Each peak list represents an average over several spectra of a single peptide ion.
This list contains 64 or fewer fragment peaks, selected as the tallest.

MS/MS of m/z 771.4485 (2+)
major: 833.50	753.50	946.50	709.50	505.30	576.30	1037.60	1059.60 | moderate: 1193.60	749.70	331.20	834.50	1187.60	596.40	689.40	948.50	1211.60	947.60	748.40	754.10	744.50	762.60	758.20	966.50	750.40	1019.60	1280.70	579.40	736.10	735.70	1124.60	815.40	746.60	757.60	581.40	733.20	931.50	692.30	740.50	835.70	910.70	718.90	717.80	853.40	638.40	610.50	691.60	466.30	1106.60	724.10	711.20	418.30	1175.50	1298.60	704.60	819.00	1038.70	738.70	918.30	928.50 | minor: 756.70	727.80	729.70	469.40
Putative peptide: VAALQLLGSLASSSPK
Confidence in the match: near certain
Not ruled out: nothing close
Mods: none
Elemental formula: C68H120N18O22
Explained intensity: 65%
Cleavages seen: 10 of 15
From protein: mRNA export factor elf1 (elf1, O14134)
Organism: Schizosaccharomyces pombe
What each peak is: y9 at 833.50; y10 at 946.50; b7 at 709.50; y5 at 505.30; y6 at 576.30; b11 at 1037.60; y11 at 1059.60; b13-H2O at 1193.60; y3 at 331.20; y9 M+1 at 834.50; y12 at 1187.60; b6 at 596.40; y7 at 689.40; b10-H2O at 948.50; b13 at 1211.60; y10 M+1 at 947.60; b8-H2O at 748.40; prec-H2O 2+ at 762.60; b10 at 966.50; b11-H2O at 1019.60; b14-H2O at 1280.70; b6-NH3 at 579.40; b12 at 1124.60; y9-H2O at 815.40; b7-NH3 at 692.30; b9 at 853.40; b7-H2O at 691.60; b5-NH3 at 466.30; b12-H2O at 1106.60; y4 at 418.30; b14 at 1298.60; b11 M+1 at 1038.70; y10-H2O at 928.50

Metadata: Source species: Schizosaccharomyces pombe. Peptides were fragmented with CID. Fragment tolerance: 0.5 m/z.